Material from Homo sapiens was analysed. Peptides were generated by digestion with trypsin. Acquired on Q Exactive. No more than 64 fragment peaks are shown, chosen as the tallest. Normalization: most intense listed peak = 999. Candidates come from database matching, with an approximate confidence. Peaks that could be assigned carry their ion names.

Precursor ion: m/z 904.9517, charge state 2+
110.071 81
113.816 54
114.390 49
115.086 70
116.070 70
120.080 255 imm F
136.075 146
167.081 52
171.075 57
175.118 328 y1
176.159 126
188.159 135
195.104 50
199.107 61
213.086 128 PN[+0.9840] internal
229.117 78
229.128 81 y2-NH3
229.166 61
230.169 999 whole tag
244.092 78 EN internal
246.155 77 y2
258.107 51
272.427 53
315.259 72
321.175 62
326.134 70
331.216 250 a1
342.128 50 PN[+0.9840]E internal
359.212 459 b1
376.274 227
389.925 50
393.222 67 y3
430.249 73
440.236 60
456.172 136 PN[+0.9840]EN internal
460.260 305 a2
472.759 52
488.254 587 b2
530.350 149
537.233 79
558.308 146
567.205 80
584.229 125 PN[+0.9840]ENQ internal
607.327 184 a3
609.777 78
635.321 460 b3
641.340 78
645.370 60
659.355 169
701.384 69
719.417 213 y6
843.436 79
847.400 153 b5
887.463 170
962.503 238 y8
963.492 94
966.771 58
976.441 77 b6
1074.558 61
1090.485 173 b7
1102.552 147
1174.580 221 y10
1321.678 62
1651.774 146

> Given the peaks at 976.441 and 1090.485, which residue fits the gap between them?
With a residue mass of 114.043, asparagine (N) matches the gap of 114.044.

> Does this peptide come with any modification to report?
Yes. To report: a TMT 6/10/11-plex tag on the N-terminus and deamidation on N5.

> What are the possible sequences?
1) [+229.1629]-EEFPN[+0.9840]ENQVVFAR (99%)

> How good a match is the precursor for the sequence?
m/z calculated: 904.9545. Resulting error: -3.1 ppm.